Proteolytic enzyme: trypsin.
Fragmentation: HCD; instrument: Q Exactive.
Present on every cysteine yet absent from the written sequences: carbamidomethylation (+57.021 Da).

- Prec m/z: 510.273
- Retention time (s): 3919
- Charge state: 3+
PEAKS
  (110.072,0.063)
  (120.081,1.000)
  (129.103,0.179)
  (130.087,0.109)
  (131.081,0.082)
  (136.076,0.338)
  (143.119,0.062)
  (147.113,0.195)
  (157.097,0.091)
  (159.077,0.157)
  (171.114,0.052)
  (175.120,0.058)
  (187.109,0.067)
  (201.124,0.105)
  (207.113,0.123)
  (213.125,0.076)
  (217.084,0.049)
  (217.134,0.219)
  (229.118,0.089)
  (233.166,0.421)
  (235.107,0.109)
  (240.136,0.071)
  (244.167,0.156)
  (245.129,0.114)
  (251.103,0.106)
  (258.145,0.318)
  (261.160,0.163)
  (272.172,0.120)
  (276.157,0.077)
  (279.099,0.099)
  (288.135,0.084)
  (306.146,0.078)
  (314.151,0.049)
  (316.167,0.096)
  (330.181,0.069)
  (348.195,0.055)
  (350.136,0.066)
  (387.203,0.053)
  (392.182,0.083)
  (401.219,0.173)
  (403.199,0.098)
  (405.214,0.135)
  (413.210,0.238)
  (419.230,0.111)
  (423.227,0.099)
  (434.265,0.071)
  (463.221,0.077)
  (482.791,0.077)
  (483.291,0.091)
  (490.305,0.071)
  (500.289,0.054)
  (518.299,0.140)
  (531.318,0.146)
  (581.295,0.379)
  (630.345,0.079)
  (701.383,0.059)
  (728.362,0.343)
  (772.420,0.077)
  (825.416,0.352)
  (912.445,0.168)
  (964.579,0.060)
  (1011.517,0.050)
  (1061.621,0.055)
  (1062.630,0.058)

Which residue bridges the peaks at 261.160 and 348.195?
That is a gap of 87.035, so it matches serine (S) (residue mass 87.032).

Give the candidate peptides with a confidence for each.
FISAVVSPFASFEK
ID confidence: secure, 99%

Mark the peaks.
imm. F (120.081) | y1-H2O (129.103) | y1-NH3 (130.087) | internal-SA-CO (131.081) | internal-AV-CO (143.119) | y1 (147.113) | internal-SA (159.077) | internal-AV (171.114) | internal-VS (187.109) | internal-IS (201.124) | internal-SF-CO (207.113) | internal-PF-CO (217.134) | a2 (233.166) | internal-SF (235.107) | internal-PF (245.129) | y2-H2O (258.145) | b2 (261.160) | y2 (276.157) | internal-FAS-H2O (288.135) | internal-FAS (306.146) | internal-PFA (316.167) | b3-H2O (330.181) | b3 (348.195) | b4-H2O (401.219) | internal-SPFA (403.199) | y3-H2O (405.214) | y7++ (413.210) | b4 (419.230) | y3 (423.227) | a5 (490.305) | b5-H2O (500.289) | b5 (518.299) | y5 (581.295) | y6 (728.362) | y7 (825.416) | y8 (912.445) | y9 (1011.517)

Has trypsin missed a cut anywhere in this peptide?
The peptide contains none.

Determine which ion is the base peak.
m/z 120.081 = imm. F; the immonium ion of phenylalanine.

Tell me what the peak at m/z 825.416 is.
You are looking at y7 at m/z 825.416, which corresponds to the last 7 residues (PFASFEK), charge 1+.

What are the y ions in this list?
y1, y2, y3, y5, y6, y7, y8 and y9.